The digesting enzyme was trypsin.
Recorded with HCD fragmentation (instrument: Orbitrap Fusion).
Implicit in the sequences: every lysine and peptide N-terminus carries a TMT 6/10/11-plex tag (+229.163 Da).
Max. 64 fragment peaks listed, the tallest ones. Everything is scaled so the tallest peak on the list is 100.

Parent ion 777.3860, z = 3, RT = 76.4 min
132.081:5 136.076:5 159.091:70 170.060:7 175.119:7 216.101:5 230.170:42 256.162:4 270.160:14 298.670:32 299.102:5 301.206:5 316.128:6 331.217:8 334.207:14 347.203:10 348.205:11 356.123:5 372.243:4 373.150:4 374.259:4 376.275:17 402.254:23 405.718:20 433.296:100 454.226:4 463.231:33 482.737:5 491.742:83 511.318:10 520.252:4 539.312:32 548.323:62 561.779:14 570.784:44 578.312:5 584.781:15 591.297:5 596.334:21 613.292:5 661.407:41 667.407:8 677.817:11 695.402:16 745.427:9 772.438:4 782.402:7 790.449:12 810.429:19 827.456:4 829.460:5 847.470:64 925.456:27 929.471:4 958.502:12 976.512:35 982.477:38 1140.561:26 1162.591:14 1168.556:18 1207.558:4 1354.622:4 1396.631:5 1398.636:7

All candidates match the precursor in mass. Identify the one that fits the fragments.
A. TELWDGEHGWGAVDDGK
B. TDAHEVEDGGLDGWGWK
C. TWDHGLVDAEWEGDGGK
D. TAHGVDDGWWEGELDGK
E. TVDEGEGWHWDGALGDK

Candidate D: TAHGVDDGWWEGELDGK. b and y ion matches: 4 for A, 2 for B, 3 for C, 25 for D and 4 for E.

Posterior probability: 99%
Fragment matches: y2 433.30; b8^2 491.74; imm W 159.09; y6 847.47; y3 548.32; whole tag 230.17; y4 661.41; b8 982.48; y7 976.51; b7^2 463.23; b4^2 298.67; b3 539.31; b7 925.46; a9 1140.56; b2 402.25; b4 596.33; b6^2 405.72; b6 810.43; b9 1168.56; y1 376.28; b5 695.40; b9^2 584.78; b3^2 270.16; y8 1162.59; y7-18 958.50; y5 790.45; b10^2 677.82; b5^2 348.21; a3 511.32; b1 331.22; a5 667.41; internal WE 316.13; y6-18 829.46; b8-18^2 482.74; internal WEG 373.15; b7-18^2 454.23; y5-18 772.44; a2 374.26